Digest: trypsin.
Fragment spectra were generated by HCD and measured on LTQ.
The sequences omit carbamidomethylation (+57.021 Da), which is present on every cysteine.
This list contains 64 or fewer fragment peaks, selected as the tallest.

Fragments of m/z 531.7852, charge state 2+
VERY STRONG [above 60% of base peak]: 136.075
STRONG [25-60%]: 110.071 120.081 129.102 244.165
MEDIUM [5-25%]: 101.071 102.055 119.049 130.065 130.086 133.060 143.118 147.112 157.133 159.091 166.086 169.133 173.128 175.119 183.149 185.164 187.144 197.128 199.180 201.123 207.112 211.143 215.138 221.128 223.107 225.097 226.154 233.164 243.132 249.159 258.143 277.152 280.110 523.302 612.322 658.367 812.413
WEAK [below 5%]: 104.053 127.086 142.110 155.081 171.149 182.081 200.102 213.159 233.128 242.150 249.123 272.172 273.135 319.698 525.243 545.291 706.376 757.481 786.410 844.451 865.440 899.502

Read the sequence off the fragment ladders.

With m/z 531.7852 and charge 2+, the precursor has a neutral mass of 1061.556 Da.

The y-ion series, read from the C-terminus, with a start of 19.018 (water plus a proton):
y1 147.112: +128.094 = K
y2 244.165: +97.053 = P
y? 658.367: +414.202 = a gap (residues unknown)
y? 786.410: +128.043 = Q
y? 899.502: +113.092 = L/I
The whole peptide (MH+) lies 163.06 above the last y ion, matching Y

Reading, N- to C-terminus: YLQ(414.202 Da)PK (unresolved stretches are given as masses). Read L as L or I.

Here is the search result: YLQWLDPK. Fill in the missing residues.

WLD weighs 414.190, for the gap of 414.202.
Whole peptide: calculated 1061.555 Da, measured 1061.556.

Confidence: almost certain
Peaks accounted for:
mz,ion
147.112,y1
244.165,y2
658.367,y5
786.410,y6
899.502,y7
277.152,b2
129.102,y1-H2O
130.086,y1-NH3
226.154,y2-H2O
249.159,a2
101.071,Q immonium
136.075,Y immonium
159.091,W immonium